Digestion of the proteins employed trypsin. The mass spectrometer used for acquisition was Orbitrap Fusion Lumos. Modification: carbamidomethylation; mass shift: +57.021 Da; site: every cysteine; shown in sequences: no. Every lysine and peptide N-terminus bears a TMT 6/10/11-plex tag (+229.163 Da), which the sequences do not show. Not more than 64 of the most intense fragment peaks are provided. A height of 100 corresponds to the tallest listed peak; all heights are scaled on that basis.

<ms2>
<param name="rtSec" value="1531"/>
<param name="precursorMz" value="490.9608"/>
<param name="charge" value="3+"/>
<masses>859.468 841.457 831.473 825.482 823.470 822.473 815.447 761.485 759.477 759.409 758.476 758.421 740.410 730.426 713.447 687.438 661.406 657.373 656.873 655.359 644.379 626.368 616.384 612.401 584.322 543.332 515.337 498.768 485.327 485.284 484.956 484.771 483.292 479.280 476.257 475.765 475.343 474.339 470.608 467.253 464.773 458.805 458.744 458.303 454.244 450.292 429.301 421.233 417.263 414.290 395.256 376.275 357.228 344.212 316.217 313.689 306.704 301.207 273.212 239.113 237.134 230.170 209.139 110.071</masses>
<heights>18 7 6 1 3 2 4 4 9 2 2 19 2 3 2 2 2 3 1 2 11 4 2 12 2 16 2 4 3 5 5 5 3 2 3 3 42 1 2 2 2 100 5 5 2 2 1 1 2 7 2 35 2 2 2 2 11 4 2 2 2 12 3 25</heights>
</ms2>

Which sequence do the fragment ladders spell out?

The precursor m/z of 490.9608 at charge 3+ translates to a neutral mass of 1469.861 Da.

y series (read from the C-terminus; start 19.018, water plus a proton):
y1 376.275: +357.257 = K(+229.16)
y2 475.343: +99.068 = V
y3 612.401: +137.058 = H
y4 713.447: +101.046 = T
Going from the last y ion to the whole peptide (MH+): 757.42 = residues left unassigned

b series from the N-terminal end, starting value H+ (1.007):
b1 301.207: +300.200 = A with the terminal +229.16
b2 414.290: +113.083 = L/I
b3 543.332: +129.042 = E
b4 644.379: +101.047 = T
b5 758.421: +114.042 = N
b6 859.468: +101.047 = T
The gap from the last b ion to the whole peptide (MH+, less water) is 593.39, which corresponds to residues left unassigned

With a calculated mass of 1469.861 Da, ALETNTHVK is the matched peptide. These steps cannot tell L from I.

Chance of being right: 99%
Annotated peaks: {"y2": 475.343, "y1": 376.275, "immonium H": 110.071, "b5": 758.421, "b6": 859.468, "b3": 543.332, "cleaved tag": 230.170, "y3": 612.401, "y3++": 306.704, "b4": 644.379, "b6-H2O": 841.457, "b2": 414.290, "a6": 831.473, "precursor-H2O+++": 484.956, "precursor-NH3+++": 485.284, "b4-H2O": 626.368, "b1": 301.207, "b7++": 498.768, "a5": 730.426, "int HV-CO": 209.139, "b5-H2O": 740.410, "y4++": 357.228, "y4": 713.447, "a3": 515.337, "y6++": 464.773, "a4": 616.384, "int TH": 239.113, "a1": 273.212, "int HV": 237.134}